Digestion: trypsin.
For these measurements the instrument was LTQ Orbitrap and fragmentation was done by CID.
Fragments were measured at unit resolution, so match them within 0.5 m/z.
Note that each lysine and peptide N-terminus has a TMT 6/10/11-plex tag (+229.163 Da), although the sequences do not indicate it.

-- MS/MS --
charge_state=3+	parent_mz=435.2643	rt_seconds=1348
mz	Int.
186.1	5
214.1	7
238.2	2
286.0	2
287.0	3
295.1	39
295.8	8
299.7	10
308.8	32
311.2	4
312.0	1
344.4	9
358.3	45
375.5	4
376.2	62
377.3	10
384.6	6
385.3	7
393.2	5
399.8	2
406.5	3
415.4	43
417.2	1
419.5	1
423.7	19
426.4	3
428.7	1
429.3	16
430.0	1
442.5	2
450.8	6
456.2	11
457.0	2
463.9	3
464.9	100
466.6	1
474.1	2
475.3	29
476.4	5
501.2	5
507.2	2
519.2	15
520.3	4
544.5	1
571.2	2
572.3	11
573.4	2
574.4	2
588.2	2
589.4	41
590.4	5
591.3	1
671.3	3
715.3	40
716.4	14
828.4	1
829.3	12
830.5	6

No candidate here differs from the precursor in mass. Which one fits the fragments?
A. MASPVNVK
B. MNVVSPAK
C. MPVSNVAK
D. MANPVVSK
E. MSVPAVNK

Which one? A, MASPVNVK. Number of matched b and y ions: 10 for A, 6 for B, 2 for C, 1 for D and 5 for E.

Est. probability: 0.99
What each peak is:
mz,ion
376.2,y(1)
475.3,y(2)
238.2,y(2)^2+
589.4,y(3)
295.1,y(3)^2+
393.2,y(5)^2+
519.2,b(3)
308.8,b(4)^2+
715.3,b(5)
358.3,b(5)^2+
829.3,b(6)
415.4,b(6)^2+
464.9,b(7)^2+
572.3,y(3)-NH3
671.3,y(4)-NH3
501.2,b(3)-H2O
299.7,b(4)-H2O^2+
456.2,b(7)-H2O^2+ or b(7)-NH3^2+
429.3,precursor-H2O^3+
377.3,y(1) isotope
476.4,y(2) isotope
520.3,b(3) isotope
573.4,y(3)-NH3 isotope
590.4,y(3) isotope
716.4,b(5) isotope
830.5,b(6) isotope